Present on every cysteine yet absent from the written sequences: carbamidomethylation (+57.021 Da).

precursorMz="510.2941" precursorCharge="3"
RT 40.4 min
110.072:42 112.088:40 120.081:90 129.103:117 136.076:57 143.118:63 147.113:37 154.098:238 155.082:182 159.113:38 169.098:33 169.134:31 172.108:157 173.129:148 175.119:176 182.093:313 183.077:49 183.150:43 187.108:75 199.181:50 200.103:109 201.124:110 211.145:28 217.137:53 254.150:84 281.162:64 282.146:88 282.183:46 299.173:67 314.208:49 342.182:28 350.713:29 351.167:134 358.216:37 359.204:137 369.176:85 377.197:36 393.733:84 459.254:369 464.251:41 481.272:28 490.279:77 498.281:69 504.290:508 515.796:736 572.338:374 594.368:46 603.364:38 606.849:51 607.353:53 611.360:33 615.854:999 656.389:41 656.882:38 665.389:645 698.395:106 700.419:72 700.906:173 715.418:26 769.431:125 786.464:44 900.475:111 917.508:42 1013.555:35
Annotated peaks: R-NH3 immonium at 112.088, int(VS-CO) at 159.113, int(VS-H2O) at 169.098, a2 at 172.108, int(SL-CO) at 173.129, y1 at 175.119, b2-H2O at 182.093, b2-NH3 at 183.077, int(VS) at 187.108, b2 at 200.103, int(SL) at 201.124, b3-H2O at 281.162, b3-NH3 at 282.146, b3 at 299.173, int(SLL) at 314.208, y6++ at 358.216, y3 at 359.204, b4-NH3 at 369.176, y7++ at 393.733, y8++ at 459.254, b5-H2O at 481.272, y4-NH3 at 498.281, precursor-H2O+++ at 504.290, y9++ at 515.796, y10++ at 572.338, b6-H2O at 594.368, y11-H2O++ at 606.849, y11-H2O++ 13C at 607.353, y5-NH3 at 611.360, y11++ at 615.854, y12-H2O++ at 656.389, y12++ at 665.389, y6-NH3 at 698.395, y13++ at 700.906, y6 at 715.418, y7-NH3 at 769.431, y7 at 786.464, y8-NH3 at 900.475, y8 at 917.508, y9-NH3 at 1013.555
Assignment: QAVSLLMASLRPSR
Match confidence: 99%
Precursor mass error: +3.2 ppm | Matched intensity: 80% | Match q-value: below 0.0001 | Neutral mass: 1527.860 Da

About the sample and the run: This one is from Burkholderia sp. H5.7(2011). The sample: strain: SRS-46; genome: SAMN08567954; material: cells; treatment: untreated (no uranium); dose: 0 µM uranium; time: 1 day; medium: 4 M medium with 0.04% yeast extract. Proteolytic enzyme: trypsin. MS instrument: Q Exactive.